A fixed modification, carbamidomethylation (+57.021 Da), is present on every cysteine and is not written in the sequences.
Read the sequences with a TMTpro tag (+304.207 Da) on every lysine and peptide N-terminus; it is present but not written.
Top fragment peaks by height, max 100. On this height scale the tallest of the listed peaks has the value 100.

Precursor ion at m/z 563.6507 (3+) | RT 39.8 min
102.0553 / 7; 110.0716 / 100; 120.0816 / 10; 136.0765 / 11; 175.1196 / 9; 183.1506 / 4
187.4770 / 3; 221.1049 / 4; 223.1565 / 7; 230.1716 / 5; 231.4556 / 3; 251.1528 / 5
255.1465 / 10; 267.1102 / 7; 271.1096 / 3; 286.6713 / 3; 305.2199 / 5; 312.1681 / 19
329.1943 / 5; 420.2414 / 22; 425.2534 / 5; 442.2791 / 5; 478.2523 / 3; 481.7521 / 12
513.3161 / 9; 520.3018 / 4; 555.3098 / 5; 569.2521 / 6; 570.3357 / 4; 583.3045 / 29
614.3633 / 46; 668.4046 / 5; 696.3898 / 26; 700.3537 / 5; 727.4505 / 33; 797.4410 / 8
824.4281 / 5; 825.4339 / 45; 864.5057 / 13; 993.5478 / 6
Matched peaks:
- 175.1196: y1 +R
- 329.1943: y3 +GP
- 442.2791: y4 +I
- 513.3161: y5 +A
- 614.3633: y6 +T
- 727.4505: y7 +I
- 864.5057: y8 +H
- 993.5478: y9 +E
- 420.2414: b1 +D
- 583.3045: b2 +Y
- 696.3898: b3 +L
- 825.4339: b4 +E
- 481.7521: b5(2+) +H
- 255.1465: y2-NH3
- 312.1681: y3-NH3
- 425.2534: y4-NH3
- 555.3098: a2
- 797.4410: a4
- 223.1565: int. HI-CO
- 251.1528: int. HI
- 267.1102: int. EH
- 102.0553: imm(E)
- 110.0716: imm(H)
- 136.0765: imm(Y)
Proposed peptide: DYLEHITAIGPR
Match confidence: 0.99
Close rivals: none found
Modified residues: only the fixed ones
Chemical formula: C70[13C]7H122N18[15N]2O22
Calculated monoisotopic mass: 1687.9218 Da
Mass error: +5.0 ppm
Matched intensity: 86%
Cleavages seen: 10 of 11
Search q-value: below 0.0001

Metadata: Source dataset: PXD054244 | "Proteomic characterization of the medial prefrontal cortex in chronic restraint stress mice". This one is from Mus musculus. Sample details: material: medial prefrontal cortex. Digestion was done with trypsin. Spectra were acquired on Orbitrap Fusion Lumos.